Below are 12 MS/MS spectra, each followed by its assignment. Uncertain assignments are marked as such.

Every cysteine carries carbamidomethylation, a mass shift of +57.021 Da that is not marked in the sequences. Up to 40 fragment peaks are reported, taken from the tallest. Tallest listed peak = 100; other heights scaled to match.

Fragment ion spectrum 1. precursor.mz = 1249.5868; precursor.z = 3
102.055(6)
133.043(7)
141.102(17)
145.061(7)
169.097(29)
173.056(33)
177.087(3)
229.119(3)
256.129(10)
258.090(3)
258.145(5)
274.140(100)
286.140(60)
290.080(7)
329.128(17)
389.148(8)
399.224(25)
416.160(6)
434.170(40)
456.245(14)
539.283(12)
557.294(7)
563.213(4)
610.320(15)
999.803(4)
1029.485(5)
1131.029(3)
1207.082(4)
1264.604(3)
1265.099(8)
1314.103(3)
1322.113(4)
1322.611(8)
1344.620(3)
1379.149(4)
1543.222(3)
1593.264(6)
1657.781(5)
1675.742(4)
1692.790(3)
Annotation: 177.087 -> y2 | 274.140 -> y3 | 434.170 -> y4 | 563.213 -> y5 | 1675.742 -> y16 | 173.056 -> b1 | 286.140 -> b2 | 399.224 -> b3 | 456.245 -> b4 | 557.294 -> b5 | 1207.082 -> b22(2+) | 1264.604 -> b23(2+) | 1322.113 -> b24(2+) | 1543.222 -> b29(2+) | 256.129 -> y3-H2O | 416.160 -> y4-H2O | 539.283 -> b5-H2O | 610.320 -> b6-H2O | 145.061 -> a1 | 258.145 -> a2 | 141.102 -> PA-CO internal | 169.097 -> PA internal | 229.119 -> DI internal | 258.090 -> CP internal | 290.080 -> EC internal | 329.128 -> CPA internal | 389.148 -> VEC internal | 102.055 -> immonium E | 133.043 -> immonium C(cam) | 1265.099 -> b23(2+) iso1 | 1322.611 -> b24(2+) iso1
Interpretation: (+43.01)-EILGTAQSVGCNVDGRHPHDIIDDINSGAVECPAS
Assignment confidence: 90%
Theoretical neutral mass: 3745.7061 Da
Protein's organism: Homo sapiens
Order taken from the database: A6-H19, D20-I22, I25-A29, A34-S35

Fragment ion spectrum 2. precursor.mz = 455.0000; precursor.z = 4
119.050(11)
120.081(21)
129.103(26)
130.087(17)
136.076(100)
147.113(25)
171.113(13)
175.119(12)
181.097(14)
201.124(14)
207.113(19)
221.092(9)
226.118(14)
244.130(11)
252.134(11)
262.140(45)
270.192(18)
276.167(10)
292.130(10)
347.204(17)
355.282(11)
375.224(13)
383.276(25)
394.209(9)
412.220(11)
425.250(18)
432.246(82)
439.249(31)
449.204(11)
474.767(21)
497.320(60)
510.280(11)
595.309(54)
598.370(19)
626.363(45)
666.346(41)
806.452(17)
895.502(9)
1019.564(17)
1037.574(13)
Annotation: 147.113 -> y1 | 262.140 -> y2 | 375.224 -> y3 | 432.246 -> y4 | 595.309 -> y5 | 666.346 -> y6 | 270.192 -> b2 | 383.276 -> b3 | 497.320 -> b4 | 626.363 -> b5 | 895.502 -> b8 | 1037.574 -> b10 | 129.103 -> y1-H2O | 130.087 -> y1-NH3 | 244.130 -> y2-H2O | 806.452 -> b7-H2O | 439.249 -> b8-H2O(2+) | 474.767 -> b9-H2O(2+) | 1019.564 -> b10-H2O | 355.282 -> a3 | 598.370 -> a5 | 171.113 -> GL internal | 221.092 -> YG internal | 292.130 -> AYG internal | 412.220 -> PTAAA internal | 449.204 -> YGLD internal | 136.076 -> immonium Y
Interpretation: RIINEPTAAAIAYGLDK via the M+1 peak
Assignment confidence: 90%
Theoretical neutral mass: 1814.9890 Da
Order taken from the database: R1-I2, P6-A8

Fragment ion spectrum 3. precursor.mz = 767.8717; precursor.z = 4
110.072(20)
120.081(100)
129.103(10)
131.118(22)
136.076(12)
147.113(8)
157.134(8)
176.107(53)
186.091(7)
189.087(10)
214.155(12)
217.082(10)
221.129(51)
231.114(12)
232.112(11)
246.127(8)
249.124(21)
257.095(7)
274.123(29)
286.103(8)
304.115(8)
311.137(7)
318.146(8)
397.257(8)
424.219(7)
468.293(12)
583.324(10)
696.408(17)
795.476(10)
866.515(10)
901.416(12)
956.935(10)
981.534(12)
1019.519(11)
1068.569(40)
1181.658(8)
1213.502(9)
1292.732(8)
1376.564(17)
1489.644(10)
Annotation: 147.113 -> y1 | 397.257 -> y3 | 468.293 -> y4 | 583.324 -> y5 | 696.408 -> y6 | 795.476 -> y7 | 866.515 -> y8 | 981.534 -> y9 | 1068.569 -> y10 | 1181.658 -> y11 | 1019.519 -> y18(2+) | 249.124 -> b2 | 129.103 -> y1-H2O | 231.114 -> b2-H2O | 318.146 -> b3-H2O | 221.129 -> a2 | 189.087 -> TS internal | 217.082 -> SE internal | 246.127 -> IC-CO internal | 274.123 -> IC internal | 286.103 -> SES-H2O internal | 304.115 -> SES internal | 110.072 -> immonium H | 120.081 -> immonium F
Interpretation: FTSESVGEGHPDKICDQISDAVLDAHLK
Assignment confidence: 90%
Theoretical neutral mass: 3067.4557 Da
Protein's organism: Homo sapiens
Order taken from the database: F1-T2, S3-H10, P11-Q17, H26-L27

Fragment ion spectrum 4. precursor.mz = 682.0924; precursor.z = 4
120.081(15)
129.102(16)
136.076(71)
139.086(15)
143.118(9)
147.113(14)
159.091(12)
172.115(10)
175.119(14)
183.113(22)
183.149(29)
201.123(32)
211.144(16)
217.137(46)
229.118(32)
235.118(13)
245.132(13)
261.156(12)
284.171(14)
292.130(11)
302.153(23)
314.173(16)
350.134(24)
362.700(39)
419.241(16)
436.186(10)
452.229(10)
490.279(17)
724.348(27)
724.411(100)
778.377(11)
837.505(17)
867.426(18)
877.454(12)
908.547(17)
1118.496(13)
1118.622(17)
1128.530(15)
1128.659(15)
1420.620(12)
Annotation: 175.119 -> y1 | 419.241 -> y3 | 490.279 -> y4 | 314.173 -> y5(2+) | 362.700 -> y6(2+) | 229.118 -> b2 | 201.123 -> a2 | 292.130 -> GYA internal | 350.134 -> YEG internal | 136.076 -> immonium Y
Interpretation: LDSGDGVTHNVPIYEGYALPHAIMR
Assignment confidence: 90%
Theoretical neutral mass: 2724.3330 Da
Order taken from the database: L1-D2, S3-L19, I23-M24

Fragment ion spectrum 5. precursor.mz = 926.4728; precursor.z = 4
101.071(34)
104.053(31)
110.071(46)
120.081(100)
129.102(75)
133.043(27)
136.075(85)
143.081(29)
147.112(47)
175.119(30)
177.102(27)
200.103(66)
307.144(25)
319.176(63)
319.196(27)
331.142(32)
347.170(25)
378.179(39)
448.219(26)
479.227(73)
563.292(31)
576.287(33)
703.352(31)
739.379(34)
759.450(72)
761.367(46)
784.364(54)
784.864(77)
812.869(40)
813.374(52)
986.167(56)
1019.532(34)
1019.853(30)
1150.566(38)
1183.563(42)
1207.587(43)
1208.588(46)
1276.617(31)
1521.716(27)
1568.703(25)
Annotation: 147.112 -> y1 | 307.144 -> y2 | 378.179 -> y3 | 1521.716 -> y13 | 761.367 -> y13(2+) | 1183.563 -> y22(2+) | 986.167 -> y27(3+) | 143.081 -> b2 | 200.103 -> b3 | 347.170 -> b4 | 448.219 -> b5 | 129.102 -> y1-H2O | 319.176 -> a4 | 101.071 -> immonium Q | 110.071 -> immonium H | 120.081 -> immonium F | 133.043 -> immonium C(cam) | 136.075 -> immonium Y
Interpretation: AAGFTAQVIILNHPGQISAGYAPVLDCHTAHIACK via the M+1 peak
Assignment confidence: 85%
Theoretical neutral mass: 3700.8606 Da
Protein's organism: Homo sapiens
Order taken from the database: A6-V8, I9-H13, P14-A22, P23-I32

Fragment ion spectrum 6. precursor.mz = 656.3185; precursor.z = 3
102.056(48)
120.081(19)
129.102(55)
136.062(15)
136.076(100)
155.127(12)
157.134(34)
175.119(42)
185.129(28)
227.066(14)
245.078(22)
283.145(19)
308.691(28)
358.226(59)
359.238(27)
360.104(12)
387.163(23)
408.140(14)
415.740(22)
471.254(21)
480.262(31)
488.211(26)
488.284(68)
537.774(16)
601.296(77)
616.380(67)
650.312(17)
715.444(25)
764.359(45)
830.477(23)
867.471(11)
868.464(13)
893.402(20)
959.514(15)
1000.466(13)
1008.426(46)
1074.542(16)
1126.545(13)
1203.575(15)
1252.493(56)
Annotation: 175.119 -> y1 | 359.238 -> y3 | 488.284 -> y4 | 616.380 -> y5 | 308.691 -> y5(2+) | 715.444 -> y6 | 358.226 -> y6(2+) | 830.477 -> y7 | 415.740 -> y7(2+) | 959.514 -> y8 | 480.262 -> y8(2+) | 1074.542 -> y9 | 537.774 -> y9(2+) | 1203.575 -> y10 | 387.163 -> b3 | 488.211 -> b4 | 601.296 -> b5 | 764.359 -> b6 | 893.402 -> b7 | 1008.426 -> b8 | 1252.493 -> b10 | 471.254 -> y4-NH3 | 650.312 -> parent-H2O(3+) | 157.134 -> AI-CO internal | 185.129 -> AI internal | 227.066 -> ED-H2O internal | 245.078 -> ED internal | 360.104 -> DED internal | 408.140 -> YED internal | 102.056 -> immonium E | 136.076 -> immonium Y
Interpretation: RDDTIYEDEDVKEAIR
Assignment confidence: 99%
Theoretical neutral mass: 1965.9280 Da
Protein's organism: Homo sapiens
Order taken from the database: R1-D3, A14-I15

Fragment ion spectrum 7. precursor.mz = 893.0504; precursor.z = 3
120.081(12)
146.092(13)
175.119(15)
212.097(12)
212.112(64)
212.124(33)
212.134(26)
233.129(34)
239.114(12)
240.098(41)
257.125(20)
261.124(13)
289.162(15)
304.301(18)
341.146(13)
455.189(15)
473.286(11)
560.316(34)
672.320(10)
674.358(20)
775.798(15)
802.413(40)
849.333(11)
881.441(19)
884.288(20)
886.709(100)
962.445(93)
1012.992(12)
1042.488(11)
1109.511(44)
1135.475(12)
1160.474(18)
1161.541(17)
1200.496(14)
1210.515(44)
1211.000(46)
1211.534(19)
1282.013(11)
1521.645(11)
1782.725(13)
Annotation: 175.119 -> y1 | 289.162 -> y2 | 473.286 -> y4 | 560.316 -> y5 | 674.358 -> y6 | 802.413 -> y7 | 962.445 -> y8 | 1109.511 -> y9 | 120.081 -> immonium F
Interpretation: (+42.01)-GEKPYECSECGKTFCQNSALNR
Assignment confidence: 90%
Theoretical neutral mass: 2676.1367 Da
Protein's organism: Homo sapiens
Order taken from the database: G1-T13, A19-L20

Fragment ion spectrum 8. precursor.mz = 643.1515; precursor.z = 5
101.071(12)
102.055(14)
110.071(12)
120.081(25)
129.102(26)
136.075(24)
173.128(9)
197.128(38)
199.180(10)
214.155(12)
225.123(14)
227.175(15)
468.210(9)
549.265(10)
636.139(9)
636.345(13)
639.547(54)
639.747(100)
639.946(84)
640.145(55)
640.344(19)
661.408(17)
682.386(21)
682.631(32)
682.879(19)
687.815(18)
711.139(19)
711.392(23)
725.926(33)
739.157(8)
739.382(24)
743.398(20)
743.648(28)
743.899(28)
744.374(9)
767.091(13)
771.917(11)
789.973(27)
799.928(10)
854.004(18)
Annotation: 661.408 -> y12(2+) | 725.926 -> y13(2+) | 789.973 -> y14(2+) | 854.004 -> y15(2+) | 767.091 -> y20(3+) | 225.123 -> b2-NH3 | 468.210 -> b4-H2O | 549.265 -> b10-H2O(2+) | 687.815 -> b12-H2O(2+) | 101.071 -> a1 | 214.155 -> a2 | 639.547 -> parent-H2O(5+) | 639.747 -> parent-NH3(5+) | 102.055 -> immonium E | 110.071 -> immonium H | 136.075 -> immonium Y | 639.946 -> parent-NH3(5+) iso1 | 640.145 -> parent-NH3(5+) iso2 | 640.344 -> parent-NH3(5+) iso3
Interpretation: QLEDGRTLSDYNIQKESTLHLVLRLRGG
Assignment confidence: 60%

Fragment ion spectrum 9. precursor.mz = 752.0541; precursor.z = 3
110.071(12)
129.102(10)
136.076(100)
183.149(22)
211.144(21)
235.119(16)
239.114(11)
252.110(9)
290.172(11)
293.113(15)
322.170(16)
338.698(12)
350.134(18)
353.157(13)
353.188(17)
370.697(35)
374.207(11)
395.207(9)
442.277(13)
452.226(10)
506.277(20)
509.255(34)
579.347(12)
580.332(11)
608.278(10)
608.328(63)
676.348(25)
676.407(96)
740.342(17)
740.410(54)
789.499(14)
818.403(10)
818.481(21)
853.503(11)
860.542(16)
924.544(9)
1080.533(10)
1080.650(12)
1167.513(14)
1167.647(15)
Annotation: 506.277 -> y4 | 322.170 -> y5(2+) | 370.697 -> y6(2+) | 395.207 -> b4 | 509.255 -> b5 | 353.188 -> b7(2+) | 442.277 -> y4-CH4SO | 290.172 -> y5-CH4SO(2+) | 338.698 -> y6-CH4SO(2+) | 129.102 -> a2 | 350.134 -> YEG internal | 353.157 -> THN internal | 374.207 -> PIY internal | 452.226 -> VTHN internal | 110.071 -> immonium H | 136.076 -> immonium Y
Interpretation: GVTHNVPIYEGYALPHAIM(+15.99)R
Assignment confidence: 90%
Theoretical neutral mass: 2253.1365 Da
Order taken from the database: G1-H4, V6-P7, I8-L14, A17-R20

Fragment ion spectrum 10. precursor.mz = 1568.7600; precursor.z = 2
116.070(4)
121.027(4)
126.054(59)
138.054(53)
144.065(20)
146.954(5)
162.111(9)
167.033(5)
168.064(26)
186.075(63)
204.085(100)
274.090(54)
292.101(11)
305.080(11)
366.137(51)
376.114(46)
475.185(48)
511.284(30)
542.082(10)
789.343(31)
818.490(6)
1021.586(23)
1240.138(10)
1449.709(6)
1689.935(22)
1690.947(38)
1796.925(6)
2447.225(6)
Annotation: none
Interpretation: DNFTAIPEGTN(+0.98)GVEERMSVIWDKAVATGK
Assignment confidence: 40%
Alternatives: DN(+0.98)FTAIPEGTNGVEERMSVIWDKAVATGK - 15%; EDMRQELVRQYQEHQQATELLRQAH - 15%

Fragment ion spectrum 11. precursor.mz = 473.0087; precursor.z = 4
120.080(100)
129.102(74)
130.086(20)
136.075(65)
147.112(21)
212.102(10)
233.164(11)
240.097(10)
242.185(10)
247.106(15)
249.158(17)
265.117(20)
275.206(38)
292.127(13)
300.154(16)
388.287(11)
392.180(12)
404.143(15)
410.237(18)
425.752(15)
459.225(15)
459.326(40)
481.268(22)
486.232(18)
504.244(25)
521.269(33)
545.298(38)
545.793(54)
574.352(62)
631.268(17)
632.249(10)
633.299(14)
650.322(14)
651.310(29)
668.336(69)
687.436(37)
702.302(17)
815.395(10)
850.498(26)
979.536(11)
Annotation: 147.112 -> y1 | 275.206 -> y2 | 388.287 -> y3 | 459.326 -> y4 | 574.352 -> y5 | 687.436 -> y6 | 850.498 -> y7 | 425.752 -> y7(2+) | 979.536 -> y8 | 521.269 -> b4 | 668.336 -> b5 | 129.102 -> y1-H2O | 130.086 -> y1-NH3 | 481.268 -> y8-H2O(2+) | 545.298 -> y9-H2O(2+) | 545.793 -> y9-NH3(2+) | 504.244 -> b4-NH3 | 650.322 -> b5-H2O | 651.310 -> b5-NH3 | 242.185 -> IK internal | 247.106 -> TY-H2O internal | 265.117 -> TY internal | 292.127 -> YQ internal | 300.154 -> LDA internal | 392.180 -> YLD internal | 120.080 -> immonium F | 136.075 -> immonium Y
Interpretation: KTYQFLQEYLDAIKK via the M+1 peak
Assignment confidence: 90%
Theoretical neutral mass: 1887.0142 Da
Protein's organism: Homo sapiens
Order taken from the database: K1-Q4, L6-Q7

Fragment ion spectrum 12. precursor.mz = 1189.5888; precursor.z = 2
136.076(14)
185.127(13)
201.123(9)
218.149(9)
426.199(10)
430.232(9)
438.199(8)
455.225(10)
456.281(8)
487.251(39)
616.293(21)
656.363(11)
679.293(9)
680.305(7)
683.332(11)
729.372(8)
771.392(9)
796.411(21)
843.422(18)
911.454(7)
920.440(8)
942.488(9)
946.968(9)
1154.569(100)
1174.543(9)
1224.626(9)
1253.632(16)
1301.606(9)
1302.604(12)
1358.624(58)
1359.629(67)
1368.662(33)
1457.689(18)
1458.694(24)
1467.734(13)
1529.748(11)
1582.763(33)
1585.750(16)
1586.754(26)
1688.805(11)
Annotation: 218.149 -> y2 | 430.232 -> y4 | 487.251 -> y5 | 616.293 -> y6 | 729.372 -> y7 | 843.422 -> y8 | 942.488 -> y9 | 1154.569 -> y11 | 1253.632 -> y12 | 1368.662 -> y13 | 1467.734 -> y14 | 1582.763 -> y15 | 946.968 -> y18(2+) | 796.411 -> b8 | 911.454 -> b9 | 1224.626 -> b12 | 201.123 -> a2 | 426.199 -> PNVD internal
Interpretation: IDISGPNVDVDVPDVNIEGPDAK
Assignment confidence: 99%
Theoretical neutral mass: 2377.1649 Da
Protein's organism: Homo sapiens
Order taken from the database: I1-G5, P6-V8, P13-D14, P20-D21, A22-K23

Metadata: The sample was prepared from Homo sapiens. MS/MS fragmentation: HCD.